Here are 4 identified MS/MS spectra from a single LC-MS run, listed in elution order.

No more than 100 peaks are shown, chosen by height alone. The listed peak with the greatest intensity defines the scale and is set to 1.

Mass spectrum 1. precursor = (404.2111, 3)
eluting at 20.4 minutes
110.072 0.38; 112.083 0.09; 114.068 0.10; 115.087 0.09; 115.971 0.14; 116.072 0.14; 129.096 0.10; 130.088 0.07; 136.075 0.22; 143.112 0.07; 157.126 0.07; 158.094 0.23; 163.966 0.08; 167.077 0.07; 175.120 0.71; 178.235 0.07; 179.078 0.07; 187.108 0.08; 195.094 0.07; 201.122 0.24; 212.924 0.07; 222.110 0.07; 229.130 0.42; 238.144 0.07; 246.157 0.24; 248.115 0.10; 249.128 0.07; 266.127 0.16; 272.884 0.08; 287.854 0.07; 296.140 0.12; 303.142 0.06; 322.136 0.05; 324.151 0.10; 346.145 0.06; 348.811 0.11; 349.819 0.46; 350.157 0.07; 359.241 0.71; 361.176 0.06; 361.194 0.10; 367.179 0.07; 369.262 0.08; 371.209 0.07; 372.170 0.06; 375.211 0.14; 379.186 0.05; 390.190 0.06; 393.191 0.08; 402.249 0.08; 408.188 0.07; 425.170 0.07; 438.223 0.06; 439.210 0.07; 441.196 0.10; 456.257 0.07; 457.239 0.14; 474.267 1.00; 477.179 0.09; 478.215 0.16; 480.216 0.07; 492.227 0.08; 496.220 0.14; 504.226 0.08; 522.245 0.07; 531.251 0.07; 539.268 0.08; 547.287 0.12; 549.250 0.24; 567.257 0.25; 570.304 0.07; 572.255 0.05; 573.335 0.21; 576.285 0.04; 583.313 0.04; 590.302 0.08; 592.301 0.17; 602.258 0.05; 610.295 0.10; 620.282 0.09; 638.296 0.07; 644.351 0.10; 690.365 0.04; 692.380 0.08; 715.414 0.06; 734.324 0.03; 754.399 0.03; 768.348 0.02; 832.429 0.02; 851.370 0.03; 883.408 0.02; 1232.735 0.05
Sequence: AGHTEAAVDLAR
Conf.: 99%
Runners-up: none
Precursor mass error: +1.0 ppm
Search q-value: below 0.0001
Measured neutral mass: 1209.611 Da
Order not fixed by the main ion series: G2-H3
Marked peaks: 110.072 imm H, 158.094 y1-NH3, 175.120 y1, 229.130 y2-NH3, 246.157 y2, 248.115 b3-H2O, 266.127 b3, 296.140 internal GHT, 359.241 y3, 367.179 b4, 456.257 y4-H2O, 457.239 y4-NH3, 474.267 y4, 478.215 b5-H2O, 496.220 b5, 549.250 b6-H2O, 567.257 b6, 570.304 y11²⁺, 573.335 y5, 610.295 a7, 620.282 b7-H2O, 638.296 b7, 715.414 y7

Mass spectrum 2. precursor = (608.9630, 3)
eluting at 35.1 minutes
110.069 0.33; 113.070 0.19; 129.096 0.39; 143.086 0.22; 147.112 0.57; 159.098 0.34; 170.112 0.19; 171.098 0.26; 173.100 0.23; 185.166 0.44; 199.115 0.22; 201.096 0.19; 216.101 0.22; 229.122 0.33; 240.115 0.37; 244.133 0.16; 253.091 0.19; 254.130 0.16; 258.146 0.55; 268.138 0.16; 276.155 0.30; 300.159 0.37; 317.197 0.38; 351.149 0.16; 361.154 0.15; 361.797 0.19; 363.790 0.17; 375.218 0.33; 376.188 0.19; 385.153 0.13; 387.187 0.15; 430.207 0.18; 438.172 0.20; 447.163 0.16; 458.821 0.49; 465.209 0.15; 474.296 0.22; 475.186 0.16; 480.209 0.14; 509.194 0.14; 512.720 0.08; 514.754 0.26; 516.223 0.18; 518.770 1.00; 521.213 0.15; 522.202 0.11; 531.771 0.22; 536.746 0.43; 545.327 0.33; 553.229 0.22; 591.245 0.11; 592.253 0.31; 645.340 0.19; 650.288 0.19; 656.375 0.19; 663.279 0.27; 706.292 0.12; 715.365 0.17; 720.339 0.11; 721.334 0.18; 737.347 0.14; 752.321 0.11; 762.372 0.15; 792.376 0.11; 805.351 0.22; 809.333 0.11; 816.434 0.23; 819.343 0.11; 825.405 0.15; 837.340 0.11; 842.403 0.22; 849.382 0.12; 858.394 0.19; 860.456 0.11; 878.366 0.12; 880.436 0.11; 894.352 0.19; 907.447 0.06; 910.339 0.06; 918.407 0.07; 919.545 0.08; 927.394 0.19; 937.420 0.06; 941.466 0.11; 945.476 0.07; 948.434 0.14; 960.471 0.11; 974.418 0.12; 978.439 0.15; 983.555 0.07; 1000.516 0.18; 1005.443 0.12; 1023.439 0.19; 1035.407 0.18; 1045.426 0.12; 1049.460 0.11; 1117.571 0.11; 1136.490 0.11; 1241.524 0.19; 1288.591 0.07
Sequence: GGTSGPNHDAASVEAVVEK
Conf.: 90%
Runners-up: none
Precursor mass error: +1.2 ppm
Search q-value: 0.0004
Measured neutral mass: 1823.867 Da
Order not fixed by the main ion series: G1-T3, S4-H8, D9-A10, S12-E14
Marked peaks: 110.069 imm H, 147.112 y1, 216.101 b3, 258.146 y2-H2O, 276.155 y2, 375.218 y3, 474.296 y4, 545.327 y5, 553.229 b7-H2O, 860.456 y8, 894.352 b10, 1035.407 b12-NH3, 1117.571 y11

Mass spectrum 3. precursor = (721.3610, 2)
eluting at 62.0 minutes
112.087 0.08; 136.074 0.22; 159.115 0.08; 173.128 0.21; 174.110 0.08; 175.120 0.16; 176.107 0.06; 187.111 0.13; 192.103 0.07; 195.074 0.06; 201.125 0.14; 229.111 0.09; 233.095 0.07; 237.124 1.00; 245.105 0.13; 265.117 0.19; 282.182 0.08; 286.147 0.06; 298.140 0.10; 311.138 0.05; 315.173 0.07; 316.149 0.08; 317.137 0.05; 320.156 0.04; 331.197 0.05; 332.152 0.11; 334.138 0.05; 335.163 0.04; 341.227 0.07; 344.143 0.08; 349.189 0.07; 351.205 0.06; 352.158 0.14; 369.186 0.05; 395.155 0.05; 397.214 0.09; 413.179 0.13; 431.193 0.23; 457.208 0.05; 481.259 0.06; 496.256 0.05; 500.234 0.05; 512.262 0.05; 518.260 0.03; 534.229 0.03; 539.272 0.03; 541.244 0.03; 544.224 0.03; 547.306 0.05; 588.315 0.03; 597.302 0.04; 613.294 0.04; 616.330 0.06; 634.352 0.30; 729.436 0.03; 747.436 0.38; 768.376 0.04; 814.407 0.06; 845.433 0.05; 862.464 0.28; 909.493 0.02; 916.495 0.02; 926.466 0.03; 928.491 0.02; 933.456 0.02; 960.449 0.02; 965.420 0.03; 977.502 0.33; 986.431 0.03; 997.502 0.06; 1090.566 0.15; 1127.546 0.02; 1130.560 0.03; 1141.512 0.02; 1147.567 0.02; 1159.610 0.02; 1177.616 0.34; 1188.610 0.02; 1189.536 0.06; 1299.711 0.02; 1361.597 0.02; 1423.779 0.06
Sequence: TYSLDDISVVSSR
Conf.: 99%
Runners-up: none
Precursor mass error: -1.5 ppm
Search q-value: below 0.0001
Measured neutral mass: 1440.707 Da
Order not fixed by the main ion series: T1-Y2, S8-V10
Marked peaks: 112.087 imm R-NH3, 136.074 imm Y, 173.128 internal SL-CO, 175.120 y1, 201.125 internal SL, 237.124 a2, 265.117 b2, 298.140 internal SLD-H2O, 316.149 internal SLD, 332.152 y3-NH3, 334.138 b3-H2O, 344.143 internal LDD, 349.189 y3, 616.330 y6-H2O, 634.352 y6, 729.436 y7-H2O, 747.436 y7, 845.433 y8-NH3, 862.464 y8, 960.449 y9-NH3, 977.502 y9, 1090.566 y10, 1159.610 y11-H2O, 1177.616 y11

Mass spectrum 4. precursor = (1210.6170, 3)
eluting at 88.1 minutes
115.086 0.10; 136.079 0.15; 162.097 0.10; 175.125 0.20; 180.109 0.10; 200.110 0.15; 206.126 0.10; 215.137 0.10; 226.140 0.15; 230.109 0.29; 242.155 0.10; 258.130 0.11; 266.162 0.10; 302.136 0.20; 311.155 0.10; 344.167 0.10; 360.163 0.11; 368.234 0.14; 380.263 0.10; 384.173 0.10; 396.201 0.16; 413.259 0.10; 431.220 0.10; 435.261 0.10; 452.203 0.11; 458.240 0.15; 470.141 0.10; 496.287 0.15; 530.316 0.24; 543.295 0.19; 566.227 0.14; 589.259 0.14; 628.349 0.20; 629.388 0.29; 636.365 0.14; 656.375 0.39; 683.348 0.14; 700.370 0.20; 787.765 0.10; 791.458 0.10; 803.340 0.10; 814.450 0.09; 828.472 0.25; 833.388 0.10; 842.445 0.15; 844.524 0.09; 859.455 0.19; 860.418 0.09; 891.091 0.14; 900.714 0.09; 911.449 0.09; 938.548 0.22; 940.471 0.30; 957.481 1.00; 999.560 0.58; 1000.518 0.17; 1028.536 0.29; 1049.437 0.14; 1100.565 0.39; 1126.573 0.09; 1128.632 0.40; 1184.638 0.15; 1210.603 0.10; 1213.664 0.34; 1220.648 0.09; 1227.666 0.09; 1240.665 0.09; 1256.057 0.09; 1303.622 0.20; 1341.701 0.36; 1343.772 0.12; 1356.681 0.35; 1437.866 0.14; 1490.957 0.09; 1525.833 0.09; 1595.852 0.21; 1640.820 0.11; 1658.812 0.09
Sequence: RGSEILWDAVTQEGDGYINALGALTGNQAVQQVR
Conf.: 90%
Runners-up: none
Precursor mass error: +1.6 ppm
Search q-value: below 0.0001
Measured neutral mass: 3628.829 Da
Order not fixed by the main ion series: R1-I5, V10-Q12, E13-N19, A20-L21, G22-A23, T25-N27, Q28-R34
Marked peaks: 543.295 b5, 656.375 b6, 828.472 y7, 842.445 b7, 940.471 b8-NH3, 957.481 b8, 1000.518 a9, 1028.536 b9, 1100.565 y10, 1213.664 y11, 1341.701 y13, 1356.681 b12, 1525.833 y15

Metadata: The sample derives from Corynebacterium glutamicum ATCC 13032. Recorded for this sample: strain: ATCC 13032; genotype: wild type; material: cells; medium: glucose minimal medium; time: late exponential phase; treatment: regular iron; dose: 36 µM iron. Cleavage enzyme: trypsin. MS used: TripleTOF 6600.